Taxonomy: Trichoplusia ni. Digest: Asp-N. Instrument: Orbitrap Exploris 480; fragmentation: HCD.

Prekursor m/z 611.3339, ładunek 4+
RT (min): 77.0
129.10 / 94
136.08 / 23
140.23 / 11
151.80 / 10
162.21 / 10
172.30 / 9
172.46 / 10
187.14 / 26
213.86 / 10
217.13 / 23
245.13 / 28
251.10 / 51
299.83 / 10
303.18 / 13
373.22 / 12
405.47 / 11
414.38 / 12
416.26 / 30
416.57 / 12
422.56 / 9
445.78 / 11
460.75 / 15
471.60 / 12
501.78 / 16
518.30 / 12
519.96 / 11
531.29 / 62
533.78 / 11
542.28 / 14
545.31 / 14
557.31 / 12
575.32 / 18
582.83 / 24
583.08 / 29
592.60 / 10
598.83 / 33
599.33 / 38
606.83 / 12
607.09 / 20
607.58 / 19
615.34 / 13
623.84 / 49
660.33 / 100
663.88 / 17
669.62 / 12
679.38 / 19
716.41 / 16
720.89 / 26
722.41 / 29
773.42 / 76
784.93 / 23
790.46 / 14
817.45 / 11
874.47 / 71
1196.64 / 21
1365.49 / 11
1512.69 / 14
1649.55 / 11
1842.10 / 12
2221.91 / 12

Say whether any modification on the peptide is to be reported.
The answer is no.

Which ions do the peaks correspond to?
{"303.18": "y3", "416.26": "y4", "531.29": "y5", "660.33": "y6", "773.42": "y7", "874.47": "y8", "501.78": "y9++", "575.32": "y10++", "623.84": "y11++", "679.38": "y17+++", "460.75": "b7++", "542.28": "b8++", "1196.64": "b9", "598.83": "b9++", "720.89": "b11++", "784.93": "b12++", "557.31": "b13+++", "817.45": "y14-NH3++", "533.78": "b8-NH3++", "251.10": "a2", "606.83": "precursor-H2O++++", "607.09": "precursor-NH3++++", "217.13": "internal PF-CO", "245.13": "internal PF", "373.22": "internal PFK", "136.08": "immonium Y", "599.33": "b9++ isotope"}

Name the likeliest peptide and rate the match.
{"DYKQRTKYIPFKTLEDIARG": "very high, 99%"}